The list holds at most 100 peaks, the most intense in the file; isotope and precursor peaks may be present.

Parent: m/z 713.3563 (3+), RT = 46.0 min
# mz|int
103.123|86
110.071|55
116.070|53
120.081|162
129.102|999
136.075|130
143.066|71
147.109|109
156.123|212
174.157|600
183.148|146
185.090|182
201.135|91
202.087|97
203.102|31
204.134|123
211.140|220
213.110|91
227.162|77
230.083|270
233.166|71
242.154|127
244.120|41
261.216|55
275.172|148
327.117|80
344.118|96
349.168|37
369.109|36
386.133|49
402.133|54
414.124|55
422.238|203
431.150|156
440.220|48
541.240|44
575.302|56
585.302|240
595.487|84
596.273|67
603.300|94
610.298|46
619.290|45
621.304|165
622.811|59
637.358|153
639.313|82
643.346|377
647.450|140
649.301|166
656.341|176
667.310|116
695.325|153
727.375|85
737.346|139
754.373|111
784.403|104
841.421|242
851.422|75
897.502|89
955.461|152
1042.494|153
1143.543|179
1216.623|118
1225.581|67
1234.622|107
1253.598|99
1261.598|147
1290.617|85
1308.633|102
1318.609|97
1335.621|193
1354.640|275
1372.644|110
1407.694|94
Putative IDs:
#1 DNNSPIILQTSNGGAAYFAGK [0.99]
Modifications: none
Molecular formula: C93H144N26O32
Theoretical neutral mass: 2137.0440 Da
Error: +1.4 ppm
Intensity explained: 40%
Bond coverage: 14 of 20
Neutral mass: 2137.047 Da
Order not shown by the fragments: D1-N3, P5-I7, L8-Q9, G20-K21
Peaks accounted for: Imm-F = 120.081 | y1-H2O = 129.102 | Imm-Y = 136.075 | y2 = 204.134 | y3 = 275.172 | b3 = 344.118 | b4-NH3 = 414.124 | y4 = 422.238 | b4 = 431.150 | y5 = 585.302 | y6-NH3 = 639.313 | y6 = 656.341 | y7 = 727.375 | b7-NH3 = 737.346 | b7 = 754.373 | y8 = 784.403 | y9 = 841.421 | y10 = 955.461 | y11 = 1042.494 | y12 = 1143.543 | y13-H2O = 1253.598 | b13 = 1354.640

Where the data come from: The proteins underwent trypsin digestion.